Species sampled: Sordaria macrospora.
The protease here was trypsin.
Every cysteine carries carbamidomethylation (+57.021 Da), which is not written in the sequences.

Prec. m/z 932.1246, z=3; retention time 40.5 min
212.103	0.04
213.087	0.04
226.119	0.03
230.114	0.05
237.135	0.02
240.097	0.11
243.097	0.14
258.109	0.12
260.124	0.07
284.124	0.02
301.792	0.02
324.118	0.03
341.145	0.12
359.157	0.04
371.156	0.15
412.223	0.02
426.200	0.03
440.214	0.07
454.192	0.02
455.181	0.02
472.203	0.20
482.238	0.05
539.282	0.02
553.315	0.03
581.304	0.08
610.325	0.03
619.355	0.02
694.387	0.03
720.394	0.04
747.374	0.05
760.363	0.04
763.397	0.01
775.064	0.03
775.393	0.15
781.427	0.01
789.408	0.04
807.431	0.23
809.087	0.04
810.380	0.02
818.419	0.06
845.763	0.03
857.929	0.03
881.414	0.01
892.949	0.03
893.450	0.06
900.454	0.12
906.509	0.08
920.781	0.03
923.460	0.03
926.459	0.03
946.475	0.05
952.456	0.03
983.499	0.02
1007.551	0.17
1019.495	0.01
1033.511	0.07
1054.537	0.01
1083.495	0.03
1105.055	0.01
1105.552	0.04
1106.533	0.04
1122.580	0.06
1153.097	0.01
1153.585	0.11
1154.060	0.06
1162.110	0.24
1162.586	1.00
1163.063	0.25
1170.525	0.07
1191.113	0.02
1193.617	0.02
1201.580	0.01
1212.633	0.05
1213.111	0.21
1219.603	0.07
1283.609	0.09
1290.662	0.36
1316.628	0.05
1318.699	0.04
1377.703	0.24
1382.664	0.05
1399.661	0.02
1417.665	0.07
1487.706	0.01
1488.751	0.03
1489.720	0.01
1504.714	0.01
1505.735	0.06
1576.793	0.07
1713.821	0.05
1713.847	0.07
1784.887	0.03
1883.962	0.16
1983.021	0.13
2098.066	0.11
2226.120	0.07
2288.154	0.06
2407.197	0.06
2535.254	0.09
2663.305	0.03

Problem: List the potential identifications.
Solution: (ac)-AEQTPQDVVAHAQSPADTVSTTNTKR, firm

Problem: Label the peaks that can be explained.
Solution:
  212.103 internal QT-H2O
  226.119 internal PQ
  230.114 internal QT
  240.097 internal EQ-H2O
  243.097 b2
  258.109 internal EQ
  284.124 internal PAD
  341.145 internal PQD
  359.157 internal EQT
  371.156 b3
  440.214 internal PQDV
  454.192 b4-H2O
  455.181 b4-NH3
  472.203 b4
  539.282 internal PQDVV
  619.355 y5
  720.394 y6
  789.408 y7-H2O
  807.431 y7
  892.949 y17++
  893.450 y17++ iso1
  906.509 y8
  926.459 precursor-NH3+++
  983.499 y19-NH3++
  1007.551 y9
  1105.055 y21-NH3++
  1105.552 y10-NH3
  1122.580 y10
  1153.097 y22-H2O++
  1153.585 y22-NH3++
  1193.617 y11
  1212.633 y23++
  1290.662 y12
  1377.703 y13
  1399.661 b13-H2O
  1417.665 b13
  1488.751 y14-NH3
  1504.714 b14
  1505.735 y14
  1576.793 y15
  1713.847 y16
  1784.887 y17
  1883.962 y18
  1983.021 y19
  2098.066 y20
  2226.120 y21
  2407.197 y23-NH3
  2535.254 y24-NH3
  2663.305 y25-H2O
Likely co-fragmented peptide: STGVHVLSMAASGSSGM(ox)LR (2+), giving b5 482.238, b6 581.304, b7 694.387, y8 810.380, y9 881.414, y10 952.456, b11 1054.537, y11 1083.495, y12 1170.525, y13 1283.609